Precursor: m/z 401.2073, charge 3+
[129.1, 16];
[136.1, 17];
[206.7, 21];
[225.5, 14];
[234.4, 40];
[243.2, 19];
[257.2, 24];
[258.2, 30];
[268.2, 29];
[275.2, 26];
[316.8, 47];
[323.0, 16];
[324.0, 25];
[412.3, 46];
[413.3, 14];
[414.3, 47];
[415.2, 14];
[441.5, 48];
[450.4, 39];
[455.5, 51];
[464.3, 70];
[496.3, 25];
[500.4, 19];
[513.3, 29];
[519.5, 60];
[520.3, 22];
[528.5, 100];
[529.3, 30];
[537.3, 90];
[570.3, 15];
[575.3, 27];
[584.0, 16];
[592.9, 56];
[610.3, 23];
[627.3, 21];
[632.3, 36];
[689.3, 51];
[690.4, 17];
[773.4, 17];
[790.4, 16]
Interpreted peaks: y2 at 275.2 | y3 at 412.3 | y3 2+ at 206.7 | y4 at 575.3 | y5 at 632.3 | y5 2+ at 316.8 | y6 at 689.3 | y9 2+ at 537.3 | b3 at 414.3 | b4 at 513.3 | b5 at 570.3 | b6 at 627.3 | b7 at 790.4 | b8 2+ at 464.3 | b9 2+ at 528.5 | y1-H2O at 129.1 | y2-NH3 at 258.2 | b2-NH3 at 268.2 | b4-NH3 at 496.3 | b6-NH3 at 610.3 | b7-NH3 at 773.4 | b8-H2O 2+ at 455.5 | Imm-Y at 136.1 | y3 iso1 at 413.3 | b3 iso1 at 415.2 | y6 iso1 at 690.4
Possible identities: {"QREVGGYHQK": 0.99}
PTMs: none
Calculated monoisotopic mass: 1200.6000 Da
Error: +0.1 ppm
Bonds covered: 8 of 9
Protein's organism: Bdellovibrio bacteriovorus
Precursor neutral mass: 1200.600 Da
Order not shown by the fragments: R2-E3

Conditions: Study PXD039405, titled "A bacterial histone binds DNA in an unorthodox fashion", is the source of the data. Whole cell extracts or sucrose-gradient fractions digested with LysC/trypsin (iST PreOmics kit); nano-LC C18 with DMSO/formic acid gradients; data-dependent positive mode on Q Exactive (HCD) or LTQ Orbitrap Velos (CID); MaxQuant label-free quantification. Conditions of this sample: organism: Bdellovibrio bacteriovorus; material: cells; extract: sucrose gradient top fraction (soluble cytosolic proteins); method: LTQ Orbitrap Velos, CID, 120 min stepped gradient. The digest was prepared with trypsin. Precursors were fragmented using CID. Expect fragment mass errors of up to 0.5 m/z.